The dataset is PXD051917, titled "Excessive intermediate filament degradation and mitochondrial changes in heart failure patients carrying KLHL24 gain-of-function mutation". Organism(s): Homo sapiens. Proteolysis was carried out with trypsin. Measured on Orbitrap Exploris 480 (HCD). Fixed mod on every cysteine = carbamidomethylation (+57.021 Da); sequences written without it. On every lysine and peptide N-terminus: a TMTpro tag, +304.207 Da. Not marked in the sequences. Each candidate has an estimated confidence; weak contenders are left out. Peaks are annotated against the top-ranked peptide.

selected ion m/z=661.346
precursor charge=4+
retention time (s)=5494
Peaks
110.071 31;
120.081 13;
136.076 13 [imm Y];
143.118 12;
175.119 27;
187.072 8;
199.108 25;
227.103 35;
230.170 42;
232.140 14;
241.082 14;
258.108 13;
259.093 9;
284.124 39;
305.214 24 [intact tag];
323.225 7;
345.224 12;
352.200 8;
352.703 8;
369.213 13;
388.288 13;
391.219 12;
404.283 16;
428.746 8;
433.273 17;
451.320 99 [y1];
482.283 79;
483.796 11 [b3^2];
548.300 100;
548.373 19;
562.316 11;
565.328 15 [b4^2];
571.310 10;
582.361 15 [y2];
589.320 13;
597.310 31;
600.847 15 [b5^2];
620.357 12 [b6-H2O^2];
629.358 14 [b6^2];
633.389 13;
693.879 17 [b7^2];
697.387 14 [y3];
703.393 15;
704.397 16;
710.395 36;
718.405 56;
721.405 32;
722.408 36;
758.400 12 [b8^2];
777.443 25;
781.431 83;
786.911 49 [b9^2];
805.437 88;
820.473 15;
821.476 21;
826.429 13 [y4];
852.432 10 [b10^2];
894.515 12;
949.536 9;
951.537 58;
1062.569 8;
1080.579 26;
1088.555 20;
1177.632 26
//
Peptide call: NDKYAGEEGMIEDMK (prob. 99%)
Mods: only the fixed ones
Monoisotopic mass: 2641.3549 Da
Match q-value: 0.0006
Order taken from the database: N1-K3